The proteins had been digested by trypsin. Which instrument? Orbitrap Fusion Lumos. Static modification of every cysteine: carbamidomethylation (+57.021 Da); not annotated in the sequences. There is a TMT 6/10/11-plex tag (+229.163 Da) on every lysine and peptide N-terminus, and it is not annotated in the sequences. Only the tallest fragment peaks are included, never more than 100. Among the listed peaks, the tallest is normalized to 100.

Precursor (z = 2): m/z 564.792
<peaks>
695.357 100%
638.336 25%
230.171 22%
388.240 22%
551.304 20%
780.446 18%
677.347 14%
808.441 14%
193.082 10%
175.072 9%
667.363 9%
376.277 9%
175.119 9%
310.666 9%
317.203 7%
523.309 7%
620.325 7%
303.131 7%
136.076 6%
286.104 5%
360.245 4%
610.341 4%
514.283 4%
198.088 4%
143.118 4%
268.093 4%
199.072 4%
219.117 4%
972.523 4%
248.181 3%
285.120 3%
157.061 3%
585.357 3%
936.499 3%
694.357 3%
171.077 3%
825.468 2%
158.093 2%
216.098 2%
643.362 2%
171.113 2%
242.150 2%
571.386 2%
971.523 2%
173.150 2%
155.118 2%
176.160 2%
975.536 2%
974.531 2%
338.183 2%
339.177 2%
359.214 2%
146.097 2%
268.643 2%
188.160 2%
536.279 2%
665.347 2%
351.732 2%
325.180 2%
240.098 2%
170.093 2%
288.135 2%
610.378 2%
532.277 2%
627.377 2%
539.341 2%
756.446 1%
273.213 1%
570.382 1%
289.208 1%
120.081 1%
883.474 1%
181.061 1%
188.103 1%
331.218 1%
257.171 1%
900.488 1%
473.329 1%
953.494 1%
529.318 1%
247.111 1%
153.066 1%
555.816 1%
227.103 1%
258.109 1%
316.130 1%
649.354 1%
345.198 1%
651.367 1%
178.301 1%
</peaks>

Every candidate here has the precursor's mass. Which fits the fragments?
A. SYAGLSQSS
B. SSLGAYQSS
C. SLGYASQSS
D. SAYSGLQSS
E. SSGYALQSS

Best fit: D

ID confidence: 0.99
Peak identities: 193.082 is y2 +SS, 317.203 is b1 +S, 388.240 is b2 +A, 551.304 is b3 +Y, 638.336 is b4 +S, 695.357 is b5 +G, 808.441 is b6 +L, 936.499 is b7 +Q, 175.072 is y2-H2O, 303.131 is y3-H2O, 620.325 is b4-H2O, 677.347 is b5-H2O, 289.208 is a1, 360.245 is a2, 523.309 is a3, 610.341 is a4, 667.363 is a5, 780.446 is a6, 143.118 is int. GL-CO, 171.113 is int. GL, 188.103 is int. QS-CO, 198.088 is int. QS-H2O, 216.098 is int. QS, 242.150 is int. LQ, 136.076 is imm. Y, 230.171 is whole tag